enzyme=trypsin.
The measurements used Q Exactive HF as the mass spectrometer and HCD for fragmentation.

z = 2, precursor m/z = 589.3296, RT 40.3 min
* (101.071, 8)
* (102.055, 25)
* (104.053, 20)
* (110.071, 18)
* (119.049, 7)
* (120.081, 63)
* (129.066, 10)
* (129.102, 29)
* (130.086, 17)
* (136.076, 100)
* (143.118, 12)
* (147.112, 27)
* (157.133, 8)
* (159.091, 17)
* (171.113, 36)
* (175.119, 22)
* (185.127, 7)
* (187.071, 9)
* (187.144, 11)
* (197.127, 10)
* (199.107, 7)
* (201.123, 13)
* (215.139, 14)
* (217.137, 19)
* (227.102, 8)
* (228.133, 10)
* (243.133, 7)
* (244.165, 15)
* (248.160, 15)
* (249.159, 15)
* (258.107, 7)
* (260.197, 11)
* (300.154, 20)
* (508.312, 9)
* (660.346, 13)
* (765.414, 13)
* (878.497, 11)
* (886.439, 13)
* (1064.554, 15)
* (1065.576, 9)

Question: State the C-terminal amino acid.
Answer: Lysine (K)

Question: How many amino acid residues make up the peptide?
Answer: 10 residues.

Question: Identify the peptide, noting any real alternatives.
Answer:
#1 LGEIEQFLTK (0.90)

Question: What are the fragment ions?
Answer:
* 147.112 = y1
* 248.160 = y2
* 508.312 = y4
* 765.414 = y6
* 878.497 = y7
* 1064.554 = y9
* 171.113 = b2
* 300.154 = b3
* 129.102 = y1-18
* 130.086 = y1-17
* 143.118 = a2
* 101.071 = imm Q
* 102.055 = imm E
* 120.081 = imm F

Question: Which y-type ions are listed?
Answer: y1, y2, y4, y6, y7 and y9.

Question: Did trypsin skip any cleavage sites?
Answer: Missed sites: 0.

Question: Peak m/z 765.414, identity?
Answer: The signal at m/z 765.414 corresponds to y6, namely the last 6 residues (EQFLTK), charge 1+.

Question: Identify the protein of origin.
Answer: Cyclic nucleotide-binding domain-containing protein (PCOR1329_LOCUS78355, A0ABN9XT67, Prorocentrum cordatum), residues 2329 to 2338.